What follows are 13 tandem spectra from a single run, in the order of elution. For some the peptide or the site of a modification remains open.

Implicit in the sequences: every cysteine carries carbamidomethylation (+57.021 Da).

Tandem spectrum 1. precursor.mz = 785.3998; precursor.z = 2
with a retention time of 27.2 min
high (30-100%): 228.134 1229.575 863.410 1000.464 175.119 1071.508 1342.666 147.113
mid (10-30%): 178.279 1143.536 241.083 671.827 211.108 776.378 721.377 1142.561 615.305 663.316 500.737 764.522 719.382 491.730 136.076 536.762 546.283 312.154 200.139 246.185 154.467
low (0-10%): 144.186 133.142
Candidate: VQISAAHSTEEID[Methyl]R [toss-up] or VQISAAHSTEE[Methyl]IDR [long shot]
Labelled peaks under the best match: 175.119 y1 | 200.139 a2 | 211.108 b2-17 | 228.134 b2 | 491.730 y8-18(2+) | 500.737 y8(2+) | 546.283 y4 | 663.316 y12-17(2+) | 671.827 y12(2+) | 776.378 y6 | 863.410 y7 | 1000.464 y8 | 1071.508 y9 | 1229.575 y11 | 1342.666 y12

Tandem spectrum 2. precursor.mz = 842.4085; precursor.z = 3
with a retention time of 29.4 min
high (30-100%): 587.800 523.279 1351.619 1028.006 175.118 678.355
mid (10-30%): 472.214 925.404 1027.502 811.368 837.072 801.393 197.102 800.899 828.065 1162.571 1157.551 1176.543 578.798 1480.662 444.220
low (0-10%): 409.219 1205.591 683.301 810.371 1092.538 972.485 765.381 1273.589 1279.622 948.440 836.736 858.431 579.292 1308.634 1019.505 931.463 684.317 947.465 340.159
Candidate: unassigned

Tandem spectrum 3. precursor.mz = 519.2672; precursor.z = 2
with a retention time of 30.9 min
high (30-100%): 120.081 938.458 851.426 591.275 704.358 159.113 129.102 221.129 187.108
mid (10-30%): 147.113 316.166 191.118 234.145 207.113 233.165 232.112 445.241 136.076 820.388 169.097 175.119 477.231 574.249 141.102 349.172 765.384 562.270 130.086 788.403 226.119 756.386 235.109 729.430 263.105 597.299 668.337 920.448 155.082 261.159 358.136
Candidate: TFQVDIEGK with an M+1 precursor [toss-up] or VSCMERKK [long shot]
Labelled peaks under the best match: 120.081 imm(F) | 129.102 y1-18 | 130.086 y1-17 | 147.113 y1 | 187.108 y2-17 | 221.129 a2 | 574.249 b5-17 | 591.275 b5 | 704.358 b6 | 788.403 y7

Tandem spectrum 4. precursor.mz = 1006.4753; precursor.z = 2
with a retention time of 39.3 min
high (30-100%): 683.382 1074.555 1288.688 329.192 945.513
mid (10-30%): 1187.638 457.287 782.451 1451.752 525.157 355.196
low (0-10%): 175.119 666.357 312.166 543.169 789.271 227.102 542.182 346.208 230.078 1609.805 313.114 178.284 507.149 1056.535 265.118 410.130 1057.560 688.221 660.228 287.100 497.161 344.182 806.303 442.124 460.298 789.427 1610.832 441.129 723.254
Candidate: DNGDGTYSVEYVPERPGR with an M+1 precursor [likely]
Labelled peaks: 175.119 y1 | 230.078 b2 | 287.100 b3 | 312.166 y3-17 | 329.192 y3 | 441.129 b5-18 | 442.124 b5-17 | 542.182 b6-18 | 543.169 b6-17 | 723.254 b7 | 1288.688 y11 | 1451.752 y12 | 1609.805 y14

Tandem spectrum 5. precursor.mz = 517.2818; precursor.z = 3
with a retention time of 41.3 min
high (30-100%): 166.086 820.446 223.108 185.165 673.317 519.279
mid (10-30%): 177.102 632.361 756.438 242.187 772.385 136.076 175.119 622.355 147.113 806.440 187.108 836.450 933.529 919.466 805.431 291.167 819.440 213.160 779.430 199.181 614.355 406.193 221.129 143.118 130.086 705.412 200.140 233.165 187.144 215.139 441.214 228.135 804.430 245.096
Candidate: LKAEEGKPM[Oxidation]LTIGF [likely]
Labelled peaks: 166.086 y1 | 223.108 y2 | 242.187 b2 | 756.438 b7 | 836.450 b8-17

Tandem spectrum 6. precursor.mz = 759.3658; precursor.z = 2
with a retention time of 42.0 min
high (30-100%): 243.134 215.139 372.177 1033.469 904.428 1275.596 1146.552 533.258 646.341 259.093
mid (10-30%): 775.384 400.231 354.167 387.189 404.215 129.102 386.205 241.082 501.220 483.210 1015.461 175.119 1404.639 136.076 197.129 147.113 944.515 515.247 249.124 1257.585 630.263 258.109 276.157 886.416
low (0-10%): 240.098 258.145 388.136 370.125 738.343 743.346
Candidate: FEQFNINYANEK with an M+1 precursor [likely]
Labelled peaks: 129.102 y1-18 | 136.076 imm(Y) | 147.113 y1 | 249.124 a2 | 258.145 y2-18 | 276.157 y2 | 738.343 y6

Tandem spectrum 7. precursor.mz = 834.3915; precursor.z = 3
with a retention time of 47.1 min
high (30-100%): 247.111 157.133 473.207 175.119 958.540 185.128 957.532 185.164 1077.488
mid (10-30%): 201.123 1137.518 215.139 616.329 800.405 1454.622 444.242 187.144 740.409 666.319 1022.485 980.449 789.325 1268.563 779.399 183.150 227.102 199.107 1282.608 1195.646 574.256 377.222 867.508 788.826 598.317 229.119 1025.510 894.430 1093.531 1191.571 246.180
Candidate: AITPMGTFPHYGEVNEDYVMVK with an M+3 precursor [toss-up] or AITPMGTFPHYGEVN[Deamidated]EDYVMVK with an M+2 precursor [long shot]
Labelled peaks under the best match: 157.133 a2 | 185.128 b2 | 246.180 y2 | 377.222 y3 | 980.449 y8-17 | 1282.608 y11

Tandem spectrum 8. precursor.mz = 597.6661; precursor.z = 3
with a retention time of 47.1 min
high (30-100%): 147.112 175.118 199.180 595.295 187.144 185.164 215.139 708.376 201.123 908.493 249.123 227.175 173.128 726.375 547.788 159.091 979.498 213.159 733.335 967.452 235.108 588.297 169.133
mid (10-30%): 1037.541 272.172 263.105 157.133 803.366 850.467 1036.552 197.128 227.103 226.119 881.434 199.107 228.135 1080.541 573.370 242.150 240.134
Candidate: unidentified

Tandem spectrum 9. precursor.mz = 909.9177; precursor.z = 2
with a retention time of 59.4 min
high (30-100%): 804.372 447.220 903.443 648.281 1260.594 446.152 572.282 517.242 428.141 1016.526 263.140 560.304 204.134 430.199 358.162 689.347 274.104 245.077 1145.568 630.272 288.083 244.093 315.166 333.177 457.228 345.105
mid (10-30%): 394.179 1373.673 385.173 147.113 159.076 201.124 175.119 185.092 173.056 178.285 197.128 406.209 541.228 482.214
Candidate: TGDGDLDELVDELNEGK [near certain]
Labelled peaks: 147.113 y1 | 159.076 b2 | 173.056 internal-GD | 204.134 y2 | 244.093 internal-NE | 245.077 internal-DE | 274.104 b3 | 288.083 internal-DGD | 315.166 y3-18 | 333.177 y3 | 345.105 internal-GDGD | 358.162 internal-LDE | 428.141 b5-18 | 446.152 b5 | 447.220 y4 | 457.228 internal-DELV | 541.228 b6-18 | 560.304 y5 | 689.347 y6 | 804.372 y7 | 903.443 y8 | 1016.526 y9 | 1145.568 y10 | 1260.594 y11 | 1373.673 y12

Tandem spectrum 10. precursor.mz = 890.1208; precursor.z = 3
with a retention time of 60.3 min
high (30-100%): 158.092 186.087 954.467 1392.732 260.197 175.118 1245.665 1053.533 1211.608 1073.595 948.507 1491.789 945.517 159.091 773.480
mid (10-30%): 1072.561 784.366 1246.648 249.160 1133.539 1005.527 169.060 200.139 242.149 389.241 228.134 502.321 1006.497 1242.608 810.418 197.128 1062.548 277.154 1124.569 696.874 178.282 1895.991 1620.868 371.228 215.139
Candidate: NAGTDSNIYLQVFGDKGD[Methyl]TGVIELK [long shot]
Labelled peaks: 158.092 a2 | 169.060 b2-17 | 186.087 b2 | 200.139 internal-NI-28 | 228.134 internal-NI | 242.149 internal-LQ | 249.160 internal-IY-28 | 260.197 y2 | 277.154 internal-IY | 371.228 y3-18 | 389.241 y3 | 502.321 y4 | 696.874 y13(2+) | 945.517 y9 | 948.507 y17(2+) | 1245.665 y12 | 1392.732 y13 | 1491.789 y14 | 1895.991 y17

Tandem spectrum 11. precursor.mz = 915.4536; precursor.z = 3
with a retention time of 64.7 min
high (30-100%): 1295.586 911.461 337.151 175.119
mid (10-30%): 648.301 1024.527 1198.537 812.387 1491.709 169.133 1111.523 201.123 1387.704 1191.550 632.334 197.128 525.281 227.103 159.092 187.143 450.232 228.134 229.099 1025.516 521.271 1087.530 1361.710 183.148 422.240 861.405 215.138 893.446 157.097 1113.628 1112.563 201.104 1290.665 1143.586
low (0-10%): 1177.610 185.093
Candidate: PLWQTGNVIPM[Oxidation]PVPSSYNDITQDR [very likely]
Labelled peaks: 159.092 imm(W) | 175.119 y1 | 183.148 a2 | 525.281 b4 | 632.334 y5 | 648.301 y11(2+) | 861.405 y7 | 1198.537 y10 | 1295.586 y11 | 1491.709 y13

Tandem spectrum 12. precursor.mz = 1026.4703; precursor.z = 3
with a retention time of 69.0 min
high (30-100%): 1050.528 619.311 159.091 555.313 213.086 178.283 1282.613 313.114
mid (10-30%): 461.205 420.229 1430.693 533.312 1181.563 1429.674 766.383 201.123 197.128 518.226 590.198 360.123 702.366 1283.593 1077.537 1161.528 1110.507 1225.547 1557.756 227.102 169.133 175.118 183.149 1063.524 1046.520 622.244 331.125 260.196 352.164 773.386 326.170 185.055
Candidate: FGFLGSIDSNTGSPDLGWDTDQFPM[Oxidation]DIK with an M+1 precursor [very likely]
Labelled peaks: 159.091 imm(W) | 260.196 y2 | 326.170 internal-PDL | 352.164 b3 | 360.123 internal-PM[Oxidation]D | 555.313 y5-64 | 619.311 y5 | 766.383 y6 | 1046.520 y9-64 | 1110.507 y9 | 1225.547 y10 | 1283.593 b13

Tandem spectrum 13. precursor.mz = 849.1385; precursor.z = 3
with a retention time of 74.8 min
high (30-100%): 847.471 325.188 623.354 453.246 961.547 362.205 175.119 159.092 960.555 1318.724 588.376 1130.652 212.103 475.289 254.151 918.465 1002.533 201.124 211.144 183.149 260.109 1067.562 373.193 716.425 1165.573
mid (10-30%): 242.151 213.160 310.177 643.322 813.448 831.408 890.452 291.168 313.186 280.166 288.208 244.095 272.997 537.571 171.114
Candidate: GTLM[Oxidation]ELGISPIVTSGLIMQLLAGSK [very likely]
Labelled peaks: 242.151 internal-LAG | 254.151 b3-18 | 291.168 y3 | 362.205 y4 | 373.193 internal-IMQ | 475.289 y5 | 588.376 y6 | 643.322 b6-18 | 716.425 y7 | 847.471 y8 | 918.465 b9 | 960.555 y9 | 1130.652 y11 | 1318.724 y13

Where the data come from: Coral skeleton with tissue was lysed in 5% SDS by brushing and tip sonication, then reduced (DTT), alkylated (CAA) and trypsin-digested on micro S-traps; label-free bottom-up LC-MS/MS on an Orbitrap Fusion Lumos. Sample conditions: organism: Meandrina meandrites; material: coral nubbin (tissue with skeleton). Proteolysis was carried out with trypsin. Data acquired on Orbitrap Fusion Lumos.